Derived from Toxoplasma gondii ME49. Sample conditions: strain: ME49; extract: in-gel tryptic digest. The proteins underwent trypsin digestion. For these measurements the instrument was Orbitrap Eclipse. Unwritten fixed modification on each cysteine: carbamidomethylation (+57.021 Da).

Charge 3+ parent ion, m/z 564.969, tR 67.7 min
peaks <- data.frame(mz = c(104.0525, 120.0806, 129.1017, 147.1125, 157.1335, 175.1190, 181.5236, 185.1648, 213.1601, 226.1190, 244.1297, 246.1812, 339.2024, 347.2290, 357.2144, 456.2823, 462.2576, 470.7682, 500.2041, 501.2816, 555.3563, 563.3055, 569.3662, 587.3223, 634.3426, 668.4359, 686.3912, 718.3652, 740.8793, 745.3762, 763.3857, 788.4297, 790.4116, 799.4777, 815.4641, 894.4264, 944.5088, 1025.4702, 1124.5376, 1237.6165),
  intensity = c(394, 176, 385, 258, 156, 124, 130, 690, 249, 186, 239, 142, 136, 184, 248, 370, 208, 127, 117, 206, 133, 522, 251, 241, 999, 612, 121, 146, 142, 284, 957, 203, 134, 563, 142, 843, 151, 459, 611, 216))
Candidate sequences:
#1 LVDKIVMMEATDTVK 0.99
Molecular formula: C73H129N17O24S2; Theoretical neutral mass: 1691.8838 Da; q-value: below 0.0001; Measured neutral mass: 1691.885 Da; Order not shown by the fragments: D3-K4
Assigned peaks: 634.34: y(6), 763.39: y(7), 894.43: y(8), 185.16: a(2), 668.44: b(6), 1124.54: y(10), 799.48: b(7), 563.31: y(5), 1025.47: y(9), 104.05: imm(M), 129.10: y(1)-H2O, 456.28: b(4), 745.38: y(7)-H2O, 147.11: y(1), 569.37: b(5), 213.16: b(2), 357.21: DKI internal, 244.13: DK internal, 1237.62: y(11), 462.26: y(4), 347.23: y(3), 246.18: y(2), 740.88: y(13)++, 790.41: y(14)++